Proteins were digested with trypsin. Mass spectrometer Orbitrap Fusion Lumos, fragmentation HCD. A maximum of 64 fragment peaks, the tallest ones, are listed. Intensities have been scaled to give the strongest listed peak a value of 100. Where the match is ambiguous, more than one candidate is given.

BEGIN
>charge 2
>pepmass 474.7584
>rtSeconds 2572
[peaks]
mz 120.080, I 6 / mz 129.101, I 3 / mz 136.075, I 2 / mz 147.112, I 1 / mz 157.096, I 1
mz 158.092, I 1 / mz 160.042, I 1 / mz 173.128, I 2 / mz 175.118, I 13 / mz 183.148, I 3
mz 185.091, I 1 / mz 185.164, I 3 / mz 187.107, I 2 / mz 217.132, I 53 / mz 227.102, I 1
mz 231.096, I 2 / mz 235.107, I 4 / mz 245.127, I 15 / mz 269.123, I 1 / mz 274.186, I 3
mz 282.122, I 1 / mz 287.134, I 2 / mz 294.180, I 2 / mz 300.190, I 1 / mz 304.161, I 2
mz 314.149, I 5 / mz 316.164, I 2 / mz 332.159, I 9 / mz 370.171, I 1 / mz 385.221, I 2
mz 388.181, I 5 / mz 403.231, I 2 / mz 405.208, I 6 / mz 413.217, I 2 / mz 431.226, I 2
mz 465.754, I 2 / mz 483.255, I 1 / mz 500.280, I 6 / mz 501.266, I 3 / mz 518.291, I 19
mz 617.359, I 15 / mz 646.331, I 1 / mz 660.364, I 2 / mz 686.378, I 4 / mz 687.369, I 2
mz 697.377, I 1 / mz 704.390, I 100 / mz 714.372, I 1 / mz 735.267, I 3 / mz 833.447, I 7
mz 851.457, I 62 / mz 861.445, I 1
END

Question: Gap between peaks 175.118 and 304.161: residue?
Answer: Subtraction gives 129.043, which matches the residue mass of glutamate (E) (129.043).

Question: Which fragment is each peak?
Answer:
704.390 y6
851.457 y7
217.132 a2
518.291 y4
617.359 y5
245.127 b2
175.118 y1
332.159 b3
833.447 y7-H2O
405.208 y3
500.280 y4-H2O
120.080 imm(F)
314.149 b3-H2O
388.181 y3-NH3
686.378 y6-H2O
235.107 internal FS
501.266 y4-NH3
413.217 b4-H2O
465.754 prec-H2O(2+)
687.369 y6-NH3
287.134 y2-NH3
304.161 y2
231.096 internal TE
403.231 a4
187.107 internal SV
431.226 b4
158.092 y1-NH3
300.190 internal SVL

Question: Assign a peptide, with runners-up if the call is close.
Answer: PFSVLTER (confidence 99%)